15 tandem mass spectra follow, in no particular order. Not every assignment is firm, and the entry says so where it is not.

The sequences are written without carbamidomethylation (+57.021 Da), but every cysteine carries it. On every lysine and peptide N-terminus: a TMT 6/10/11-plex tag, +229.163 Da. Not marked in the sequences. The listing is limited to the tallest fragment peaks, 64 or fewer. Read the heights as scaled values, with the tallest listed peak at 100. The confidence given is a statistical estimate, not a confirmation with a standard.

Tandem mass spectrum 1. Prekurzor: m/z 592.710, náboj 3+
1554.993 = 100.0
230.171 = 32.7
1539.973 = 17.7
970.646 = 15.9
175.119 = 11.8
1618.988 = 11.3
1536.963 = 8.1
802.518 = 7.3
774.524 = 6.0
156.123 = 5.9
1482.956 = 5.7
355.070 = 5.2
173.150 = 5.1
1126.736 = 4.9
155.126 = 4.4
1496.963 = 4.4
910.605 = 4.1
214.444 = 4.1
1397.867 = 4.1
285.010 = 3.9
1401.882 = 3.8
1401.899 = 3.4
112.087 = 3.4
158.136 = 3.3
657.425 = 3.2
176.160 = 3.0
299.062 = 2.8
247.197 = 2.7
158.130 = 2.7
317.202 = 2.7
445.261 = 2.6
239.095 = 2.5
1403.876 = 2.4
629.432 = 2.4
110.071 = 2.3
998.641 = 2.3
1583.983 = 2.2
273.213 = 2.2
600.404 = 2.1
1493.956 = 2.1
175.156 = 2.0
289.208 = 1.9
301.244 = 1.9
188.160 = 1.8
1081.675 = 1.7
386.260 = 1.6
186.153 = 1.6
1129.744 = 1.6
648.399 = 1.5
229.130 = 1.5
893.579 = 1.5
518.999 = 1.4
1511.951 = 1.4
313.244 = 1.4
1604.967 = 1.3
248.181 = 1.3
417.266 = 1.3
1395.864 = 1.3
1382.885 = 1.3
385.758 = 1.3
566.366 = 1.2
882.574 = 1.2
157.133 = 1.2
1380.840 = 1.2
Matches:
- SQKPVM[Oxidation]VKR | high, 90%
Fragment assignments:
whole tag	230.171
a5	970.646
y1	175.119
b3	802.518
a3	774.524
y6-CH4SO	910.605
immonium R-NH3	112.087
b1	317.202
b2	445.261
b5	998.641
b8-H2O	1583.983
a1	289.208
b6-CH4SO	1081.675
a2	417.266

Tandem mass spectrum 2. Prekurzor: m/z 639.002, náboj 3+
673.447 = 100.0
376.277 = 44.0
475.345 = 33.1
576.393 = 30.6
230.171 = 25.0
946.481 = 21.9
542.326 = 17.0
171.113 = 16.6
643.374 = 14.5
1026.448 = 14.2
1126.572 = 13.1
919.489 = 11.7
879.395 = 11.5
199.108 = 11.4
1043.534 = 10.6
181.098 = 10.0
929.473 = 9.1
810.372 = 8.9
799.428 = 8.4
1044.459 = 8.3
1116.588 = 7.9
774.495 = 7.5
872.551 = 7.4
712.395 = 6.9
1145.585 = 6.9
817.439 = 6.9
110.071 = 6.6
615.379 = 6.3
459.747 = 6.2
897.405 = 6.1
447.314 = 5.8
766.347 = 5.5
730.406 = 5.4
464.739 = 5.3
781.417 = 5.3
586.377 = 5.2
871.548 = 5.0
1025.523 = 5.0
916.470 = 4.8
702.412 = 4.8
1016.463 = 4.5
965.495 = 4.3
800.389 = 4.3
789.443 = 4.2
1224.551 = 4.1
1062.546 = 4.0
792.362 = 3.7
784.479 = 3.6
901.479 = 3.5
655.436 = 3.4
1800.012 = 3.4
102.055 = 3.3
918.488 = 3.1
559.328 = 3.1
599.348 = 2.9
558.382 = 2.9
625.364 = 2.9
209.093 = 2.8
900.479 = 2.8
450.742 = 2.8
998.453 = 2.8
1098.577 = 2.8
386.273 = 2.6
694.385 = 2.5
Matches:
- RSS[Phospho]TSSEPTPTVK | low, 50%
- RS[Phospho]STSSEPTPTVK | very low, 25%
- RSST[Phospho]SSEPTPTVK | very low, 10%
- RSSTS[Phospho]SEPTPTVK | very low, 10%
Fragment assignments under the best match:
y4	673.447
y1	376.277
y2	475.345
y3	576.393
whole tag	230.171
b7-H3PO4	946.481
b3-H3PO4	542.326
int(PT-CO)	171.113
b4-H3PO4	643.374
b7-H2O	1026.448
int(PT)	199.108
b8-H3PO4	1043.534
int(PT-H2O)	181.098
b5-H2O	810.372
b7	1044.459
y5	774.495
b6-H3PO4	817.439
b6-H2O	897.405
b5-H3PO4	730.406
y6	871.548
a7	1016.463
b9-H2O	1224.551
y4-H2O	655.436
immonium E	102.055
y3-H2O	558.382
b1	386.273

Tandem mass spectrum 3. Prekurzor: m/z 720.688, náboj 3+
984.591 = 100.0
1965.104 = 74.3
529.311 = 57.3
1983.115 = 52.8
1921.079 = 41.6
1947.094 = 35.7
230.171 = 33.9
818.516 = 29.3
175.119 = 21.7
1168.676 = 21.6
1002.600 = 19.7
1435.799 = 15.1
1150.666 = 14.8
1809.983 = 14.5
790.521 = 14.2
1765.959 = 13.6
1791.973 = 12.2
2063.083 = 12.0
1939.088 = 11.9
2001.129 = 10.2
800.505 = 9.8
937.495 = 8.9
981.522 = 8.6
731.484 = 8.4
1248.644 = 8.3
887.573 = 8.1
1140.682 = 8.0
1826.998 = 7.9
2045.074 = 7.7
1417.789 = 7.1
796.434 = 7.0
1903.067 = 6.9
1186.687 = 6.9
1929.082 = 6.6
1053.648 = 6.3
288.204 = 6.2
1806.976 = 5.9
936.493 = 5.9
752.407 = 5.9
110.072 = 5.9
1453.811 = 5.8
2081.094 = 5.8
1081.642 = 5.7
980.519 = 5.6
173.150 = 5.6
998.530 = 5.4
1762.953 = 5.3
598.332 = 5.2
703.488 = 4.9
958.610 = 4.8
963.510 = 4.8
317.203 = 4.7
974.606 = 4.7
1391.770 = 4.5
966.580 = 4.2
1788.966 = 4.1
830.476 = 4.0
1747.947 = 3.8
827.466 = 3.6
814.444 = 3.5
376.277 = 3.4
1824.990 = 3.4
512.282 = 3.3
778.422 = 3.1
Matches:
- SGKSPS[Phospho]PSPTS[Phospho]PGSLR | low, 60%
- SGKSPSPS[Phospho]PTS[Phospho]PGSLR | very low, 25%
- SGKSPS[Phospho]PS[Phospho]PTSPGSLR | very low, 10%
Fragment assignments under the best match:
b6-H3PO4	984.591
y5	529.311
whole tag	230.171
b4	818.516
y1	175.119
b8-H3PO4	1168.676
a4	790.521
b4-H2O	800.505
b3	731.484
b8-H2O	1248.644
y8-H3PO4	796.434
y2	288.204
b7-H3PO4	1081.642
y10-H3PO4	980.519
y6-H3PO4	598.332
a3	703.488
b1	317.203
y5-NH3	512.282

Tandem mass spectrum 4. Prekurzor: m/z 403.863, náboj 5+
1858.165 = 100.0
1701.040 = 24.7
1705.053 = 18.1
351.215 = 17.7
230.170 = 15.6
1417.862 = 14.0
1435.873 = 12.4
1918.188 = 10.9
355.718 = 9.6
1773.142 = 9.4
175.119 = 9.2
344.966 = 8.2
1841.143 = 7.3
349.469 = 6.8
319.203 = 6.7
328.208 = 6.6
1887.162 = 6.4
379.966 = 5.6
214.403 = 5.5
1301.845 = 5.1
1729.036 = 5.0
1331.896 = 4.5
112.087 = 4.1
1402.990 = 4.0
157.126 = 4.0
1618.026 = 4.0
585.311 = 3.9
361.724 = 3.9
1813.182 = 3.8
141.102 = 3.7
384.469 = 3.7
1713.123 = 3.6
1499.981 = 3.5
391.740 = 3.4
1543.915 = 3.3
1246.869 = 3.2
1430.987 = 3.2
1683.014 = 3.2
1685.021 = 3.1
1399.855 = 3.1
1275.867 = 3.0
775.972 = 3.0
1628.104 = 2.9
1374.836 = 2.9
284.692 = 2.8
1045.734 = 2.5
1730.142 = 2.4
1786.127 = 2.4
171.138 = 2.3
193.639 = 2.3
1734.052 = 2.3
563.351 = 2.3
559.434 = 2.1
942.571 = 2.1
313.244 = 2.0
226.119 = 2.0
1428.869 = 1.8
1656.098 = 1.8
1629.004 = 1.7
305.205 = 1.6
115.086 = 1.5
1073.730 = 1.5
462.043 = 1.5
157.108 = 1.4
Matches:
- KKEKPQGQR | high, 90%
Fragment assignments:
whole tag	230.170
y1	175.119
immonium R-NH3	112.087
a4	1402.990
y5	585.311
b7	1713.123
b4	1430.987
a6	1628.104
a3	1045.734
a1	559.434
y6	942.571
y8	1428.869
b6	1656.098
b3	1073.730
y1-H2O	157.108

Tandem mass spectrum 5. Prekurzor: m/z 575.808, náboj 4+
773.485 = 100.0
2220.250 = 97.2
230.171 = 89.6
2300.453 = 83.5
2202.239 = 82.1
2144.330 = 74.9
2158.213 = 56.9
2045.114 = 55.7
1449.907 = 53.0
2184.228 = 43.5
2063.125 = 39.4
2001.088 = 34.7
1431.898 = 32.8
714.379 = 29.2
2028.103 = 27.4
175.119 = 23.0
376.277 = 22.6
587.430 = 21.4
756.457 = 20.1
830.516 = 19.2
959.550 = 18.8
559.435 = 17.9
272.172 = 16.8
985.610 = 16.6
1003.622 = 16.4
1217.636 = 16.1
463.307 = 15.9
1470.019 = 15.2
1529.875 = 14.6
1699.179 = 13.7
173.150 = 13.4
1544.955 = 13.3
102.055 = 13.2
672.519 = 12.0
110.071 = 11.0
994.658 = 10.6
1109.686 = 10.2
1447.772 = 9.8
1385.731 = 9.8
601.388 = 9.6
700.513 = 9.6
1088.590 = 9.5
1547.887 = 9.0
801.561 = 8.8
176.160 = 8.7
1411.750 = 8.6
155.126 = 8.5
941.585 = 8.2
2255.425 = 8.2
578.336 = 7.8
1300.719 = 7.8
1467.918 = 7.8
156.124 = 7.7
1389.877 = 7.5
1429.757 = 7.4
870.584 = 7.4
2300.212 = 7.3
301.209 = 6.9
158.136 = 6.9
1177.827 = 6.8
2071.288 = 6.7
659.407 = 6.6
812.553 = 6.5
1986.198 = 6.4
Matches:
- KLTS[Phospho]DEEGEPSGKR | high, 95%
- KLT[Phospho]SDEEGEPSGKR | very low, 5%
Fragment assignments under the best match:
y5	773.485
whole tag	230.171
y1	175.119
b1	587.430
y5-NH3	756.457
y7	959.550
a1	559.435
b5-H3PO4	985.610
y9	1217.636
immonium E	102.055
a2	672.519
b2	700.513
y8	1088.590
b3	801.561
b8-H3PO4	1300.719
b9-H3PO4	1429.757
b4-H3PO4	870.584
parent	2300.212
y4-NH3	659.407

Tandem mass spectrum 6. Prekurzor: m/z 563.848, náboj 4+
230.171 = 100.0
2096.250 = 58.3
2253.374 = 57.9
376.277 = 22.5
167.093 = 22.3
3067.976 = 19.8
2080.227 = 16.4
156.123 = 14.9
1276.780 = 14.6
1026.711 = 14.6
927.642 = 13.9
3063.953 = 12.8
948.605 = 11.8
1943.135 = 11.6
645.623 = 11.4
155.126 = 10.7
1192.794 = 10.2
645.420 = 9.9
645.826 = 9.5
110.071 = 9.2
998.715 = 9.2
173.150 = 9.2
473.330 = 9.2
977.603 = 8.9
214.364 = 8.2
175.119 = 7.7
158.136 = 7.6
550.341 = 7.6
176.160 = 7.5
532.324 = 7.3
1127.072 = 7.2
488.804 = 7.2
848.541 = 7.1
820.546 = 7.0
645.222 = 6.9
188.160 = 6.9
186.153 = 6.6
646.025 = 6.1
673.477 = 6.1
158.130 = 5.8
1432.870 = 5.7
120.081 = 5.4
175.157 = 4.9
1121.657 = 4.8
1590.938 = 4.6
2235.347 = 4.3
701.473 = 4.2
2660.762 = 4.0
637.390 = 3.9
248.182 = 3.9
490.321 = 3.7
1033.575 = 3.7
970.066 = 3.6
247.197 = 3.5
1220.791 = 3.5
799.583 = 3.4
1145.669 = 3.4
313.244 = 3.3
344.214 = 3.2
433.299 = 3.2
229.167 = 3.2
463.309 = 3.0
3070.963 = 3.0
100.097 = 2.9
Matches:
- NKFQPANKFNK | high, 90%
Fragment assignments:
whole tag	230.171
y1	376.277
y7	1276.780
b4++	488.804
b3	848.541
a3	820.546
a2	673.477
immonium F	120.081
b2	701.473
y3	637.390
y2	490.321
b1	344.214

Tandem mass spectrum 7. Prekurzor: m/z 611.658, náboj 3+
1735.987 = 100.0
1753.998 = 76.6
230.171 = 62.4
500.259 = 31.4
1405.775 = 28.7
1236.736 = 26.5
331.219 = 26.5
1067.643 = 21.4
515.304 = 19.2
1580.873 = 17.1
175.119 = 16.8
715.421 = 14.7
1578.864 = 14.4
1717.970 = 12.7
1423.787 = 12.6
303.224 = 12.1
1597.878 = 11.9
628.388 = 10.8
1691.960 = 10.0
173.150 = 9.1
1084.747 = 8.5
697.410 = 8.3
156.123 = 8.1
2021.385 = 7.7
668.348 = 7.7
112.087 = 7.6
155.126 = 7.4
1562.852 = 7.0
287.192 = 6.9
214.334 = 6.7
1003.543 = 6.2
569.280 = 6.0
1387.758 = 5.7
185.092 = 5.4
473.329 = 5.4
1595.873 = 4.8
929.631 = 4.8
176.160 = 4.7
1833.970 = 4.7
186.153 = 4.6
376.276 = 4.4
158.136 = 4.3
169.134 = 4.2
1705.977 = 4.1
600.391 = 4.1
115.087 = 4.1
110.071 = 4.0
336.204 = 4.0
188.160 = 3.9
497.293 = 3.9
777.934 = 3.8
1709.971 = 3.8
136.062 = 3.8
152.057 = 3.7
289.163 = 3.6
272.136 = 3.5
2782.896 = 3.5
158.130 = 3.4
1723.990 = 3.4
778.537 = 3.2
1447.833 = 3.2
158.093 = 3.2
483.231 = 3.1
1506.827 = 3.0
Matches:
- TPSISPVRVS[Phospho]PNNR | very high, 99%
Fragment assignments:
whole tag	230.171
y4	500.259
b1	331.219
b8	1067.643
b3	515.304
y1	175.119
b5	715.421
a1	303.224
b4	628.388
b5-H2O	697.410
y6-H3PO4	668.348
immonium R-NH3	112.087
y5-H3PO4	569.280
a4	600.391
b3-H2O	497.293
y2	289.163
y2-NH3	272.136
y1-NH3	158.093
y4-NH3	483.231

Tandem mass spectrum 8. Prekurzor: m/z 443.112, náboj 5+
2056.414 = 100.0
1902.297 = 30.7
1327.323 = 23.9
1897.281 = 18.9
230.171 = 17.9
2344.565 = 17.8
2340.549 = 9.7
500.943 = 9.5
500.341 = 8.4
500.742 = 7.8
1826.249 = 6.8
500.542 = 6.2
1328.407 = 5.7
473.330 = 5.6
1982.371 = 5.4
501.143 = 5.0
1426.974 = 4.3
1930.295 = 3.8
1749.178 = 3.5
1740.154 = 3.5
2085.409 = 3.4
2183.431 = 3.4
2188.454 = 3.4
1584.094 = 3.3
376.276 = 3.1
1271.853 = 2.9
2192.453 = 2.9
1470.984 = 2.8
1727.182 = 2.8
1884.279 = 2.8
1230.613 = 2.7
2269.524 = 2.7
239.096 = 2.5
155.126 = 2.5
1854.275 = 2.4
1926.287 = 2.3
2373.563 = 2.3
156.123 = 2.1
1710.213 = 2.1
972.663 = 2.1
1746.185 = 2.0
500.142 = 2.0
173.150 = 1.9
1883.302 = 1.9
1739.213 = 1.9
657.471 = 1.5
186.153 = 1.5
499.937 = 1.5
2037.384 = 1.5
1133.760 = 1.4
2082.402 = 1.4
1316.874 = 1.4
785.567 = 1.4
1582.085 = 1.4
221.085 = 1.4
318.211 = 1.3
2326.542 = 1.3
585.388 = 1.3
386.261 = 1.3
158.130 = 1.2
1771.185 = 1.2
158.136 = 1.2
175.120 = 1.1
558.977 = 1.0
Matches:
- VVKPKKAAPK | high, 90%
Fragment assignments:
whole tag	230.171
y2	473.330
y7	1426.974
y1	376.276
y5	972.663
y9	1883.302
b8	1739.213
b3	785.567

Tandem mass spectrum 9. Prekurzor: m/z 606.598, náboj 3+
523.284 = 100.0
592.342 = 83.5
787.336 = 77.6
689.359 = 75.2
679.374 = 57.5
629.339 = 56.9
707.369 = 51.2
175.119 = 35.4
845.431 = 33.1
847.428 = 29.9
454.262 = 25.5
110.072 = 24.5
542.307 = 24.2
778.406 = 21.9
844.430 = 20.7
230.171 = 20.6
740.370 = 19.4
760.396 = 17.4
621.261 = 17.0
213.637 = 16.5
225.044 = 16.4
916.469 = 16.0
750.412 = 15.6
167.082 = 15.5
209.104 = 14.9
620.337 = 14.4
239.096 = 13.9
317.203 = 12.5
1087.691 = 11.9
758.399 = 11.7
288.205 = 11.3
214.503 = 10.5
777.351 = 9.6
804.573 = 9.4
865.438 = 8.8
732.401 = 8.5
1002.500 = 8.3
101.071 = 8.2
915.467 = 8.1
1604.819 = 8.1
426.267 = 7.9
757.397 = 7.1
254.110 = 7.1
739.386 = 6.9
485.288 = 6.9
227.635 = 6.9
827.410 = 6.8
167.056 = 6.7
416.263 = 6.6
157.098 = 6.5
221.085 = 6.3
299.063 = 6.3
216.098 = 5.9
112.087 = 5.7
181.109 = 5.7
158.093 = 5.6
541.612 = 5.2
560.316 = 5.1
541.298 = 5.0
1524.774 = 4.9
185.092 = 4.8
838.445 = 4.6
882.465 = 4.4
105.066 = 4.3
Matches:
- SHS[Phospho]PSASQSGS[Phospho]QLR | moderate, 65%
- SHS[Phospho]PSASQS[Phospho]GSQLR | very low, 30%
Fragment assignments under the best match:
b3-H3PO4	523.284
b5-H2O	787.336
y6-H3PO4	629.339
b5-H3PO4	707.369
y1	175.119
b2	454.262
immonium H	110.072
y5-H3PO4	542.307
b6-H3PO4	778.406
y8-H3PO4	844.430
whole tag	230.171
b3	621.261
int(PS-H2O)	167.082
b4-H3PO4	620.337
b1	317.203
y2	288.205
b7-H3PO4	865.438
y10-H3PO4	1002.500
immonium Q	101.071
y9-H3PO4	915.467
a2	426.267
y7-H3PO4	757.397
y4-H3PO4	485.288
b2++	227.635
y3	416.263
int(PS-CO)	157.098
int(SQ)	216.098
immonium R-NH3	112.087
y1-NH3	158.093
int(PS)	185.092

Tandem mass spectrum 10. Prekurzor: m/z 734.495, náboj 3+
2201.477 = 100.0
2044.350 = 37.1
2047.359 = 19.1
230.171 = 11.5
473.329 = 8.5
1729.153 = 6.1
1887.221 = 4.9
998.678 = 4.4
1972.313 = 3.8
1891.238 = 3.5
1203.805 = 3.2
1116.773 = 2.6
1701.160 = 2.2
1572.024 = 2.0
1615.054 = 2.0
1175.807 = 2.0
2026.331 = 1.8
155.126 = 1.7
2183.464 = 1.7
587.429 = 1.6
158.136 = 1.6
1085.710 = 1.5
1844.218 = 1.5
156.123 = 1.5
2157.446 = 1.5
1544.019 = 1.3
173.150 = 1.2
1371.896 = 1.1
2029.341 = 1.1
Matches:
- KATKSPAKPK | high, 90%
Fragment assignments:
parent	2201.477
whole tag	230.171
y2	473.329
b8	1729.153
y5	998.678
b5	1203.805
b4	1116.773
a8	1701.160
y9	1615.054
a5	1175.807
b1	587.429
y6	1085.710
y8	1544.019
b7	1371.896

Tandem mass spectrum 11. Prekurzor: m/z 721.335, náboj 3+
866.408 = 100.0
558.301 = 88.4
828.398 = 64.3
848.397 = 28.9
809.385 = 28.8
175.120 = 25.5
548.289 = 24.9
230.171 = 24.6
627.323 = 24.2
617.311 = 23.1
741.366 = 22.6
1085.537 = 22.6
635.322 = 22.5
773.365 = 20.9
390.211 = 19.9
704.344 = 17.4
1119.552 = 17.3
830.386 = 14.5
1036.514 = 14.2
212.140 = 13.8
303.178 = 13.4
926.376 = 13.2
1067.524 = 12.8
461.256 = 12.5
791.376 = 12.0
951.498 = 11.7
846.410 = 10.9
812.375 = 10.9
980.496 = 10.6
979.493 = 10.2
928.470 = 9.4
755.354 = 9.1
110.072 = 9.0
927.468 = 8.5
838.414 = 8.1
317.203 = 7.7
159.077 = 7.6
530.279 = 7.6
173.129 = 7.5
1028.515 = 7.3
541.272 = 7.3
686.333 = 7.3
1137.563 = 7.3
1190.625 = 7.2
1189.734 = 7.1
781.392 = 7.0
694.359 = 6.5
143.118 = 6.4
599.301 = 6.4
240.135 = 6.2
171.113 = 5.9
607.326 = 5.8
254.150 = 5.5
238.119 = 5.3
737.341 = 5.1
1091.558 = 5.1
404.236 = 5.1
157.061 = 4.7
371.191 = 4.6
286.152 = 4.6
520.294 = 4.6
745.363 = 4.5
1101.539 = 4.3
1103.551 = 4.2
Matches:
- SSGSSSSGLGTVSNS[Phospho]PASQR | very high, 99%
Fragment assignments:
b8	866.408
y5	558.301
y8-H3PO4	828.398
b8-H2O	848.397
b7	809.385
y1	175.120
b4	548.289
whole tag	230.171
y6-H3PO4	627.323
b5-H2O	617.311
y7-H3PO4	741.366
y11-H3PO4	1085.537
b5	635.322
y3	390.211
b6-H2O	704.344
b11-H2O	1119.552
b10	1036.514
y2	303.178
y8	926.376
b3	461.256
b7-H2O	791.376
a9	951.498
b9 13C	980.496
b9	979.493
y9-H3PO4 13C	928.470
y9-H3PO4	927.468
a8	838.414
b1	317.203
int(GT)	159.077
b4-H2O	530.279
y10-H3PO4	1028.515
y5-NH3	541.272
b11	1137.563
a7	781.392
int(GL-CO)	143.118
int(GL)	171.113
a5	607.326
b2	404.236
y7-H3PO4++	371.191
y2-NH3	286.152
a4	520.294

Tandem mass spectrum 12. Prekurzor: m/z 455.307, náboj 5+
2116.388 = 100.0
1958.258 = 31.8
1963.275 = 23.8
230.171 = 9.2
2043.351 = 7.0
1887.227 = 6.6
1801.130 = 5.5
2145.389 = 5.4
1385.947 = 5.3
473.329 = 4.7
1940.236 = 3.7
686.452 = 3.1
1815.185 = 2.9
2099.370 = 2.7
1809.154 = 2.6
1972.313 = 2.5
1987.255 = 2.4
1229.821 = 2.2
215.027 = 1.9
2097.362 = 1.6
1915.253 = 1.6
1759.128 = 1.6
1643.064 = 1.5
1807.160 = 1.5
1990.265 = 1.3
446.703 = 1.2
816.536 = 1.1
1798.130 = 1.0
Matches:
- AASKAPTKKPK | high, 90%
Fragment assignments:
whole tag	230.171
y6	1385.947
y2	473.329
y10	1972.313
b4	816.536

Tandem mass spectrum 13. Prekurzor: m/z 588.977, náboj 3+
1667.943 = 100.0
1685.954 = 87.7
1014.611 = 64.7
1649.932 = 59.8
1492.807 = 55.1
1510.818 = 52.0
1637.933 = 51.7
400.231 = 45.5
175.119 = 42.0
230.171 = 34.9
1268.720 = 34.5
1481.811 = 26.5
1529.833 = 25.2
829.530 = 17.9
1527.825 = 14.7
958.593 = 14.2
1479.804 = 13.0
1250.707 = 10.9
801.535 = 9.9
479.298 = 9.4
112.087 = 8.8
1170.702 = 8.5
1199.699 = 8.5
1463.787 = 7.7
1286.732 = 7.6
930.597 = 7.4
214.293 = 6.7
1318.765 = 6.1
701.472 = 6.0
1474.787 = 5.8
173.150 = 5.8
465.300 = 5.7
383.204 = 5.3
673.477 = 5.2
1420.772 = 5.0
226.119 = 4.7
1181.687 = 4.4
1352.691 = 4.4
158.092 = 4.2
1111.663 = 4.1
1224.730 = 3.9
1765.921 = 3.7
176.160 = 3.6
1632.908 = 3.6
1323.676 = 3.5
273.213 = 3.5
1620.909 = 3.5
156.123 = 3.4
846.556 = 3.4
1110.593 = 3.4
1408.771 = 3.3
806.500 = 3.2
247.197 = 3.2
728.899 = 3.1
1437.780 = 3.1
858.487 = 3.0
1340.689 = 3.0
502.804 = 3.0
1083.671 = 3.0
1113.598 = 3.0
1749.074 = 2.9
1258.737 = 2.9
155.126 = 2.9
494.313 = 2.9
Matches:
- GGKQQGPSS[Phospho]PQR | high, 85%
- GGKQQGPS[Phospho]SPQR | very low, 10%
Fragment assignments under the best match:
b6	1014.611
y3	400.231
y1	175.119
whole tag	230.171
b4	829.530
a4	801.535
b5++	479.298
immonium R-NH3	112.087
b3	701.472
y3-NH3	383.204
a3	673.477
y1-NH3	158.092
b7	1111.663
a7	1083.671

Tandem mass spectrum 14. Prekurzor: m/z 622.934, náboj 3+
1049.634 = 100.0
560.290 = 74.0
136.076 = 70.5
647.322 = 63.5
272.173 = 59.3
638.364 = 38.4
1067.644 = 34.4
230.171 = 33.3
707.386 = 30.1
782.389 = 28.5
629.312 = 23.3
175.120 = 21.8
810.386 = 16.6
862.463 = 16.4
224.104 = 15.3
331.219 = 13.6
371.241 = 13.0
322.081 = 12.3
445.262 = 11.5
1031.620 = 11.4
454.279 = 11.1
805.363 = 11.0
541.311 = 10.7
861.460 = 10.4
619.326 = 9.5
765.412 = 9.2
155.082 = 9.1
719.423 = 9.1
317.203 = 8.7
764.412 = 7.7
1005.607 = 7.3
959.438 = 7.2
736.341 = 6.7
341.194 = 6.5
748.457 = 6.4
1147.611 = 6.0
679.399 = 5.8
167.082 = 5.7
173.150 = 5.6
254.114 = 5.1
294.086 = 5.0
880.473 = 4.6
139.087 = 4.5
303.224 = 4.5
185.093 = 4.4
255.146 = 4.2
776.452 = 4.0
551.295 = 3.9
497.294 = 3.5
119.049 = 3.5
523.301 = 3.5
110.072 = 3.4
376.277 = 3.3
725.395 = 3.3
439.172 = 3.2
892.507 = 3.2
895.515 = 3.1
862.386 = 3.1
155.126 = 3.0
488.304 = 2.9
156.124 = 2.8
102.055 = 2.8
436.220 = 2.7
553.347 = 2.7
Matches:
- SQDSYPGS[Phospho]PSLS[Phospho]PR | very high, 99%
Fragment assignments:
b3	560.290
immonium Y	136.076
b4	647.322
y2	272.173
y6-H3PO4	638.364
whole tag	230.171
a5	782.389
b4-H2O	629.312
y1	175.120
b5	810.386
int(PGS[Phospho])	322.081
b2	445.262
y4-H3PO4	454.279
y7-H3PO4	805.363
y5-H3PO4	541.311
a4	619.326
int(PG)	155.082
b1	317.203
y9-H3PO4	959.438
y6	736.341
y3-H3PO4	341.194
int(PS-H2O)	167.082
int(PS)	185.093
y2-NH3	255.146
y3	439.172
y8-H3PO4	862.386

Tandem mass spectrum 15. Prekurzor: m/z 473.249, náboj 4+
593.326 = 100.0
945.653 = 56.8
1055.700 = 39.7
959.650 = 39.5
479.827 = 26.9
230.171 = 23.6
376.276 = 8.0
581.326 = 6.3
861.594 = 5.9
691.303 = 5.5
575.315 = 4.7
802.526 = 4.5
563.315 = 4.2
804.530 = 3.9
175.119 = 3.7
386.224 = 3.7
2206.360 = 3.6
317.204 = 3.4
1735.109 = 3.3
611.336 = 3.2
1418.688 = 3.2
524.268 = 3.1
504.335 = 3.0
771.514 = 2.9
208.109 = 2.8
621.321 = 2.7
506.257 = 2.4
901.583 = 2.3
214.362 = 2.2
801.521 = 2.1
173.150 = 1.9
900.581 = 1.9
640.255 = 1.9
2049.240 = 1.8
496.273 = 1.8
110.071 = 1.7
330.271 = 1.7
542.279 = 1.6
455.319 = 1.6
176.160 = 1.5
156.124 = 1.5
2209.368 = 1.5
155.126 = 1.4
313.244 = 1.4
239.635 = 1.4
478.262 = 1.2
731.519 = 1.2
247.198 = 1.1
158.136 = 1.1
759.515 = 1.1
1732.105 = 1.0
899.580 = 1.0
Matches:
- SS[Phospho]SS[Phospho]PPPKQK | low, 60%
- SSS[Phospho]S[Phospho]PPPKQK | very low, 25%
- SS[Phospho]S[Phospho]SPPPKQK | very low, 10%
Fragment assignments under the best match:
y5	1055.700
y4++	479.827
whole tag	230.171
y1	376.276
y3	861.594
b2-H3PO4	386.224
b1	317.204
y2	504.335
b4-H3PO4	640.255

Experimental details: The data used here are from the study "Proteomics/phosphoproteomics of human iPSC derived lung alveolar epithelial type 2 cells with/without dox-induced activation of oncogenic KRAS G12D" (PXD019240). Organism: Homo sapiens. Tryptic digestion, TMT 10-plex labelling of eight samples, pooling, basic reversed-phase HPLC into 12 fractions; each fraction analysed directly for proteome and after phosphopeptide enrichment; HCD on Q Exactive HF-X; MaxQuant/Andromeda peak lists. Proteins were subjected to digestion with trypsin. The mass spectrometer was Q Exactive HF-X. Fragments with a clear isotope pattern were recalculated as singly charged ions.